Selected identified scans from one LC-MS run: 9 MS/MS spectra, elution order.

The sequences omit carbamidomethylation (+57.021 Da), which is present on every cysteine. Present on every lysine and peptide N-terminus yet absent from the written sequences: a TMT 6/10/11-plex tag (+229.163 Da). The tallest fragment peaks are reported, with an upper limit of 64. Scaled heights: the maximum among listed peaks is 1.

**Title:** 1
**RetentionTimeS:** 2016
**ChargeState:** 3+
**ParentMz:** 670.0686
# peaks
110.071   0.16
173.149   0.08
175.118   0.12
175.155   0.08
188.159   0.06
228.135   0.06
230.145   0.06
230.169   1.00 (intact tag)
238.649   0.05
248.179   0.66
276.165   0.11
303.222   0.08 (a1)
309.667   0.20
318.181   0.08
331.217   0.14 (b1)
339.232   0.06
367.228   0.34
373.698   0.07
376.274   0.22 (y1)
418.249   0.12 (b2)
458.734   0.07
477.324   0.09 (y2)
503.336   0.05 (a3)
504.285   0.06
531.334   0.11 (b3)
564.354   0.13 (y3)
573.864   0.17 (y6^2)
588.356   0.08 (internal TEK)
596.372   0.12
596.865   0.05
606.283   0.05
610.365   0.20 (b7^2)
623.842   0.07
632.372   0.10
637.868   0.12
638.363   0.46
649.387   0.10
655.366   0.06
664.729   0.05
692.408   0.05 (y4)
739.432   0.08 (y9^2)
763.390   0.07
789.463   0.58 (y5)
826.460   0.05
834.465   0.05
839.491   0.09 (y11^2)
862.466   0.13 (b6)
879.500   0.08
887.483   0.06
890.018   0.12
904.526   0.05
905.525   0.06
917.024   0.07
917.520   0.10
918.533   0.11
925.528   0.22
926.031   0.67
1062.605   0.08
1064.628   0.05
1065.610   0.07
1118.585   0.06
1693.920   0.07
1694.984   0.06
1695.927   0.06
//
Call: TSLTTEKPQSTK (firm, 99%)
Elemental formula: C79[13C]12H157N18[15N]3O28 | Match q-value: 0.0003 | From protein: ATPase family AAA domain-containing protein 5 (Atad5, Q4QY64) | Protein positions: 69-80

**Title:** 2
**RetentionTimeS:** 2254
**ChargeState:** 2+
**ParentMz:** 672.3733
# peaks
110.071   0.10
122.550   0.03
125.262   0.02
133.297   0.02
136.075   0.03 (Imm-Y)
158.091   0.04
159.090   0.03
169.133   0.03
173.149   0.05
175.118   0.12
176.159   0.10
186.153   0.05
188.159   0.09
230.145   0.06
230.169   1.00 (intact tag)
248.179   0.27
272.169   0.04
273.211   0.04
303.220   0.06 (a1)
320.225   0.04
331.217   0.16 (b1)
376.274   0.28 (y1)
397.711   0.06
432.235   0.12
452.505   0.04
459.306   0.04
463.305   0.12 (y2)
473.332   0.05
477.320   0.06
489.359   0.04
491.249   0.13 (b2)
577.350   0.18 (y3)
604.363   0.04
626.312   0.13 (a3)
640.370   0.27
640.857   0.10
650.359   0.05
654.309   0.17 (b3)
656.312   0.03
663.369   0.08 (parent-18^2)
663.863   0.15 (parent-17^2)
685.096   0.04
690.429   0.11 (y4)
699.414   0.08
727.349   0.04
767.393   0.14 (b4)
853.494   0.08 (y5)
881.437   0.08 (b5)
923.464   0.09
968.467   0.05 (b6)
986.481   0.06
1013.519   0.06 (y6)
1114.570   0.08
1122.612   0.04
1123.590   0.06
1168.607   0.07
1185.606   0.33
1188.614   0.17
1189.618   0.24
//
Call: TCYLNSK (firm, 99%)
Elemental formula: C53[13C]8H100N12[15N]2O17S | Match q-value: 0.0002 | From protein: Transmembrane protein 45A (Tmem45a, Q60774) | Protein positions: 37-43

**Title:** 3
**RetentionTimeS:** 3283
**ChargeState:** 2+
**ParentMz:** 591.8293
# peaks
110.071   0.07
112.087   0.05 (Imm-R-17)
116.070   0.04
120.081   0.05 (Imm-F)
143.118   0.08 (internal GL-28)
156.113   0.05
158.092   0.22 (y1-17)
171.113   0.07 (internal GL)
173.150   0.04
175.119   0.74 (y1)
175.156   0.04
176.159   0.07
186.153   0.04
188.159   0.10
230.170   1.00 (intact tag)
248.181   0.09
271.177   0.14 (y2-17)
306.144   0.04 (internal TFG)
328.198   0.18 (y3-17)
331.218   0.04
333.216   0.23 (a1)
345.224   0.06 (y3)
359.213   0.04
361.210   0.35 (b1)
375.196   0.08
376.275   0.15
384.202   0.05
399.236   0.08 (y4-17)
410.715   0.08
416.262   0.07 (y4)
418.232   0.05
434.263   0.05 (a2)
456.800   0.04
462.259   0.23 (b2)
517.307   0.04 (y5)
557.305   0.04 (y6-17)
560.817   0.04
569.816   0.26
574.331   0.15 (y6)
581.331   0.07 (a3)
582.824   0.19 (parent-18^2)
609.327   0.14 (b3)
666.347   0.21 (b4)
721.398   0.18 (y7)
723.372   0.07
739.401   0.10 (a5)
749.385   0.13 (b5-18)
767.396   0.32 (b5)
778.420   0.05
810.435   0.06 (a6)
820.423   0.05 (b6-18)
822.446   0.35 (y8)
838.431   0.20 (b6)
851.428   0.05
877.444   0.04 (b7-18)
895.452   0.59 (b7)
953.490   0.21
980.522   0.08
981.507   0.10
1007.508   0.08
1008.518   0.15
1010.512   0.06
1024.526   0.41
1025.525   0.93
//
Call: MTFGTAGLR (firm, 99%)
Elemental formula: C49[13C]4H88N13[15N]O14S | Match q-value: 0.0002

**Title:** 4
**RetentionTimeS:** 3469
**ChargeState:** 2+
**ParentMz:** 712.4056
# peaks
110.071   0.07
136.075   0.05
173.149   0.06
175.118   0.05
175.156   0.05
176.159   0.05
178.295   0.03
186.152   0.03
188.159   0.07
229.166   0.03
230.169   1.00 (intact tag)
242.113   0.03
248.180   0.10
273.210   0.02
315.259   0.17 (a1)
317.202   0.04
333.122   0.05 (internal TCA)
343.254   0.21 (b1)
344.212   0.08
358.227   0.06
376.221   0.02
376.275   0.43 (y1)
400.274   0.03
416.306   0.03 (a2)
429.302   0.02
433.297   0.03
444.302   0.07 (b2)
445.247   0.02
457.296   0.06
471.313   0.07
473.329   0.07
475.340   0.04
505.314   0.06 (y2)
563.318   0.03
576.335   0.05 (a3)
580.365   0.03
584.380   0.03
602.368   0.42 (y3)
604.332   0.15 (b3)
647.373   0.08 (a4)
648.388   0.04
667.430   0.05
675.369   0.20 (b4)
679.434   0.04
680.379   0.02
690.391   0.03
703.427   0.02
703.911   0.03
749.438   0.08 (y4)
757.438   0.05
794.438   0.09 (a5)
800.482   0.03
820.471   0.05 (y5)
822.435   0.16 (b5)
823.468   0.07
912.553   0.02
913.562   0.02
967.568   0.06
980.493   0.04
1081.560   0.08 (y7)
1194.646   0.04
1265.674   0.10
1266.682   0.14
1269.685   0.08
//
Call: LTCAFPEK (firm, 99%)
Elemental formula: C59[13C]8H108N12[15N]2O17S | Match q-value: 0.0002 | From protein: Trophoblast glycoprotein (Tpbg, Q9Z0L0) | Protein positions: 327-334

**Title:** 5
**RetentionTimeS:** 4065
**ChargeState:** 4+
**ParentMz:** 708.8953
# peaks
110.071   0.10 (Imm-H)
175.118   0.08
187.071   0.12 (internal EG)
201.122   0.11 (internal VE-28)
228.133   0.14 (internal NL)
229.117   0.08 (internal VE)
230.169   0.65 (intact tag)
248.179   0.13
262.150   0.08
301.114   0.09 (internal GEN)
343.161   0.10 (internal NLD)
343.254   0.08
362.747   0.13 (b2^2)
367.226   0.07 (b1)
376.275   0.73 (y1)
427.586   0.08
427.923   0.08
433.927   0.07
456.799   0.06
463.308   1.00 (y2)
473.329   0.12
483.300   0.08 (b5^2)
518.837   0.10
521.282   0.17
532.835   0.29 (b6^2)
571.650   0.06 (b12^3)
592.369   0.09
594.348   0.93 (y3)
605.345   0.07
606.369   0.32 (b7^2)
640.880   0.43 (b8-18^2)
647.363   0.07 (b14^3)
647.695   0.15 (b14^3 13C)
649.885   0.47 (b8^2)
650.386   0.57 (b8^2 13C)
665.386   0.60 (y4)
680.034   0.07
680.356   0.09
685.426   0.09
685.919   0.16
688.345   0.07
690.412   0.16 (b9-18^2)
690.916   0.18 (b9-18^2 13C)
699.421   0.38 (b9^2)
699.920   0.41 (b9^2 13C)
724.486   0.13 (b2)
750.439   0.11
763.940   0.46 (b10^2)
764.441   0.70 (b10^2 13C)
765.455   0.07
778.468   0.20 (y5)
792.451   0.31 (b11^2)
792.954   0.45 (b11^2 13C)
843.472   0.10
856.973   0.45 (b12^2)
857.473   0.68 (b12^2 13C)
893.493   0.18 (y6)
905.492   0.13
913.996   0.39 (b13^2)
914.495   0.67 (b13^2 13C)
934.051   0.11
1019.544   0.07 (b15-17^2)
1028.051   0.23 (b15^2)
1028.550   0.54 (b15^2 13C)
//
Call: HKPGSVFSVEGENLDLAMSK (firm, 99%)
Elemental formula: C117[13C]12H209N28[15N]3O37S | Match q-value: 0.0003

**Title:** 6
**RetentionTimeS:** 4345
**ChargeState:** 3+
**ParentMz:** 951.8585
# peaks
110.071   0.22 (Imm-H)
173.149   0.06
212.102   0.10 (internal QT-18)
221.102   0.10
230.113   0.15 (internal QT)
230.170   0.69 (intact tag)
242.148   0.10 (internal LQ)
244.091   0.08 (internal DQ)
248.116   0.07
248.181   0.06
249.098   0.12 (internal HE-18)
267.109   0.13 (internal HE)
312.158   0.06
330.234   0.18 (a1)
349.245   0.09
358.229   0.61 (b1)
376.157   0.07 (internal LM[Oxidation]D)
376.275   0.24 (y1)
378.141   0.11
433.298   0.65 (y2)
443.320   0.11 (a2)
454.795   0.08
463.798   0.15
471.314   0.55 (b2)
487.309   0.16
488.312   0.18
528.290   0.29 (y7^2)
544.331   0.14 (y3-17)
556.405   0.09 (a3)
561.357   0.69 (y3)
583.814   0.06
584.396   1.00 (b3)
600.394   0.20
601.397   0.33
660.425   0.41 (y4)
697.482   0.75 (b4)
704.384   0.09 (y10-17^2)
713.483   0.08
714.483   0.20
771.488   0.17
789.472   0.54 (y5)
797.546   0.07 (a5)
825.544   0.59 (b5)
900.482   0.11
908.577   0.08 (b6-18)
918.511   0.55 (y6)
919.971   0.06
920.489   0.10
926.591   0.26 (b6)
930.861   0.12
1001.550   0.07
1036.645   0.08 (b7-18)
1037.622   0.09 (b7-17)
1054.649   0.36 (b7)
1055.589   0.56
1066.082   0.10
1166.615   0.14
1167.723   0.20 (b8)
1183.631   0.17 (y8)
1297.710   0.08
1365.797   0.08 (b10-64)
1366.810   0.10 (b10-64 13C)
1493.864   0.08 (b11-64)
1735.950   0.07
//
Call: QLLLQTQLM[Oxidation]DQLQHEEVQGK (firm, 99%)
Elemental formula: C118[13C]8H211N31[15N]2O39S | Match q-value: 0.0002 | From protein: Golgin subfamily A member 2 (Golga2, Q921M4) | Protein positions: 646-665

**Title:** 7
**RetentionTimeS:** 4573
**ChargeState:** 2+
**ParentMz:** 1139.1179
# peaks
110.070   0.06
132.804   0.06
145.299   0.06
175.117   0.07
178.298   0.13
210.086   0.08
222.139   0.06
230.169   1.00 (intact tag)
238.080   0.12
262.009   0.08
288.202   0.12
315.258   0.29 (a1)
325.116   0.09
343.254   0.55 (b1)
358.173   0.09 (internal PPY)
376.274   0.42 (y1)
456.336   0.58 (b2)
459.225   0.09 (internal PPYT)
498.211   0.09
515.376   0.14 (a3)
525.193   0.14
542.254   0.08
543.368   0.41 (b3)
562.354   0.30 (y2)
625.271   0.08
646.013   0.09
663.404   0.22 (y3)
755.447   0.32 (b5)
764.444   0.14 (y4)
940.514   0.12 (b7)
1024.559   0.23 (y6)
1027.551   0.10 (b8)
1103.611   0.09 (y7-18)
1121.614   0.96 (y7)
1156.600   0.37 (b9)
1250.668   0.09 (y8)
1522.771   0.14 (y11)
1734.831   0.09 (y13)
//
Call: LLSPDGQSEPPYTTWK (firm, 99%)
Elemental formula: C99[13C]8H163N21[15N]2O31 | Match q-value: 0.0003 | From protein: Nocturnin (Noct, O35710) | Protein positions: 348-363

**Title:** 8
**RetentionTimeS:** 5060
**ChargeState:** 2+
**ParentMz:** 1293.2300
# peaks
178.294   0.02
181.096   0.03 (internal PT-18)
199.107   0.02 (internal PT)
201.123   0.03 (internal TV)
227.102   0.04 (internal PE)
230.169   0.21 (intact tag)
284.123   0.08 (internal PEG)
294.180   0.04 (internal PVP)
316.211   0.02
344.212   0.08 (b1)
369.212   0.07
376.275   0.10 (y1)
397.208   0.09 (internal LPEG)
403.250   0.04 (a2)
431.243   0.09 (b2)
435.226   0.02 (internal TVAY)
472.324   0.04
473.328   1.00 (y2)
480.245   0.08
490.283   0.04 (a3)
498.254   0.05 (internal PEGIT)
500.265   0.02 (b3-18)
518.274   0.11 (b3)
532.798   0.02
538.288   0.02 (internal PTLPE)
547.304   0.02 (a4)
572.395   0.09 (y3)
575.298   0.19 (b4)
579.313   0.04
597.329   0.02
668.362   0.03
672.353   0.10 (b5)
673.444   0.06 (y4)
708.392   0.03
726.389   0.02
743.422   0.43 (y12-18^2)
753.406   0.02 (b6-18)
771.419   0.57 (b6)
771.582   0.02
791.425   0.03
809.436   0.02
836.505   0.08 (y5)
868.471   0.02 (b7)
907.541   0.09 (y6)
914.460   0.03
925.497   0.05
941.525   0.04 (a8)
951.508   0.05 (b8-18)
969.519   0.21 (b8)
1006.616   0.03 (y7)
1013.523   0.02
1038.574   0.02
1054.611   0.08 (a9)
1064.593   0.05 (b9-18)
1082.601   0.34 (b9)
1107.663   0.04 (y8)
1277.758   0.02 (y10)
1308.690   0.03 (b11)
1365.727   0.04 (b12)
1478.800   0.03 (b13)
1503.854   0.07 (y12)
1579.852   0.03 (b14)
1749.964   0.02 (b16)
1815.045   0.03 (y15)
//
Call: NSSGPVPTLPEGITVAYTVPK (firm, 99%)
Elemental formula: C112[13C]8H195N25[15N]2O35 | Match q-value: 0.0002 | From protein: Ubiquitin-like modifier-activating enzyme 5 (Uba5, Q8VE47) | Protein positions: 355-375

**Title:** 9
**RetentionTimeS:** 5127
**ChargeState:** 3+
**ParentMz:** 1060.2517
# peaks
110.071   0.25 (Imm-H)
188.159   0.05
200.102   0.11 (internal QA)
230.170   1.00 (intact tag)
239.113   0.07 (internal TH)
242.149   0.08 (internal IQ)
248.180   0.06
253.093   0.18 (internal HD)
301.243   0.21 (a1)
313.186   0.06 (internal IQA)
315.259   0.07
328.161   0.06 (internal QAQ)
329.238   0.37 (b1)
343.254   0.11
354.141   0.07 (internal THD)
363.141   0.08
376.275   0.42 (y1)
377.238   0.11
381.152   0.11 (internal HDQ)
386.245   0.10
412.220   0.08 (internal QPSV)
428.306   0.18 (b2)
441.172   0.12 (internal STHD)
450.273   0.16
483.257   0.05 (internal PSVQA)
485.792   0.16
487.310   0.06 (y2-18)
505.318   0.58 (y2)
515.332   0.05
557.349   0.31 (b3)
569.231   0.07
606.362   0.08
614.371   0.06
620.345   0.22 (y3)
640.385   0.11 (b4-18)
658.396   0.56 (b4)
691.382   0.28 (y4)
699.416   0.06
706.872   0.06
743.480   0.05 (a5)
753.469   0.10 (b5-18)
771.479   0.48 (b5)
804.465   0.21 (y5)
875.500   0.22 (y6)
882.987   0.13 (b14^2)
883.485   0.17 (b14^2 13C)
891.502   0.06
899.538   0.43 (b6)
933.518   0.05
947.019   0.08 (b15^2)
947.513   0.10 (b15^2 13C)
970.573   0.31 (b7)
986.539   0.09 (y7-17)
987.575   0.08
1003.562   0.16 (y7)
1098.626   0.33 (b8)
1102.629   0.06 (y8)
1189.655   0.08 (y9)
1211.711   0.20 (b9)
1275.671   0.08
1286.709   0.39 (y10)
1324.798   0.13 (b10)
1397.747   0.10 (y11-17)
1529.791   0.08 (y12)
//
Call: VVETIQAQLLSTHDQPSVQALADEK (firm, 99%)
Elemental formula: C133[13C]8H234N34[15N]2O46 | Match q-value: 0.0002

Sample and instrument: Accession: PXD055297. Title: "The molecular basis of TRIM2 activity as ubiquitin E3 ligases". The study's record names Homo sapiens and Mus musculus. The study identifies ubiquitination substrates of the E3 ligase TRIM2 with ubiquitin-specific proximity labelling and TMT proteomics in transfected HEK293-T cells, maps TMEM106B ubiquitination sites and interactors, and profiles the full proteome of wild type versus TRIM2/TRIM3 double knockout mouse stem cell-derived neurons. Sample details: method: TMT isobaric labelling, high pH reversed-phase fractionation, nanoLC-MS/MS DDA; fraction: fraction 3. The peptides result from digestion with trypsin. Spectra were acquired by HCD fragmentation.